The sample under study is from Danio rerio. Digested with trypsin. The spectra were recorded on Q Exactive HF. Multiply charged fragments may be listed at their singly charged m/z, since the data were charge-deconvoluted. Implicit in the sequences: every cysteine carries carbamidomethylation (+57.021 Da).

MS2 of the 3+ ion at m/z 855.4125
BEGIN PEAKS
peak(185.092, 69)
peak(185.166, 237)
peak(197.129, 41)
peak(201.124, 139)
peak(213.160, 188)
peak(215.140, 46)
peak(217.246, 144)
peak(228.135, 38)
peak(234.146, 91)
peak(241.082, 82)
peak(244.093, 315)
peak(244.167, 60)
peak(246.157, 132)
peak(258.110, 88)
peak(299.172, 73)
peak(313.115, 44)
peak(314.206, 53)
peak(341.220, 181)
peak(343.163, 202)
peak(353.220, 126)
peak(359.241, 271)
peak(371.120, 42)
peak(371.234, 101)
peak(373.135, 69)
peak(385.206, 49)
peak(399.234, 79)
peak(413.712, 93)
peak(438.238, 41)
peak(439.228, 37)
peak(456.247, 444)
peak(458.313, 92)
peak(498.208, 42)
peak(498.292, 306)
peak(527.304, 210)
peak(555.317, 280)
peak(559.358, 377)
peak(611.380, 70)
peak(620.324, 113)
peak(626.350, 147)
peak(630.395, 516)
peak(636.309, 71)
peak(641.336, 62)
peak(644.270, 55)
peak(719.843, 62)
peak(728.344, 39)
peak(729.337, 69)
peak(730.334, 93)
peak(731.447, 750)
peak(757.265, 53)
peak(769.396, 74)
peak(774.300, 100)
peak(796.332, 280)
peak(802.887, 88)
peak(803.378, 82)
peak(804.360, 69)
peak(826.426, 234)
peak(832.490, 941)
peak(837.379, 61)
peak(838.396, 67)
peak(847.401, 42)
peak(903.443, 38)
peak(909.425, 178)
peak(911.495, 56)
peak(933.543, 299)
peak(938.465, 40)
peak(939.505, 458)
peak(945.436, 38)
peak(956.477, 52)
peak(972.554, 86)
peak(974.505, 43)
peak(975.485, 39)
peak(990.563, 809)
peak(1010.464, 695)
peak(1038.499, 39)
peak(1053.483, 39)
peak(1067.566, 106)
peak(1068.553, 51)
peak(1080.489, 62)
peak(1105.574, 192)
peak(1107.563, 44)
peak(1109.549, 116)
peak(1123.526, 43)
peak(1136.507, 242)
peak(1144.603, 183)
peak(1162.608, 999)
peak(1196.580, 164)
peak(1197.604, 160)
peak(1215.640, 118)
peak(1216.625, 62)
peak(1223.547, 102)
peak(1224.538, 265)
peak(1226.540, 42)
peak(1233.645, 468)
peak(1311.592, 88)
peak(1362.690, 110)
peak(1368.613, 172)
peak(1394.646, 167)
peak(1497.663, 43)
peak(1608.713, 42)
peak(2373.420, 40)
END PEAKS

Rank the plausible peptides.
{"RELQNQGIQEGDSVTLCCELSK": "90%"}

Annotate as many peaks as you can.
234.146 is y2; 299.172 is internal QGI; 314.206 is internal VTL; 371.234 is a3; 385.206 is b6²⁺; 399.234 is b3; 413.712 is b7²⁺; 527.304 is b4; 636.309 is y5; 641.336 is b5; 719.843 is b13-NH3²⁺; 728.344 is b13²⁺; 769.396 is b6; 796.332 is y6; 803.378 is y21³⁺; 804.360 is y14-H2O²⁺; 826.426 is b7; 909.425 is y7; 939.505 is b8; 1010.464 is y8; 1067.566 is b9; 1109.549 is y9; 1311.592 is y11; 1368.613 is y12; 1497.663 is y13; 1608.713 is y14-NH3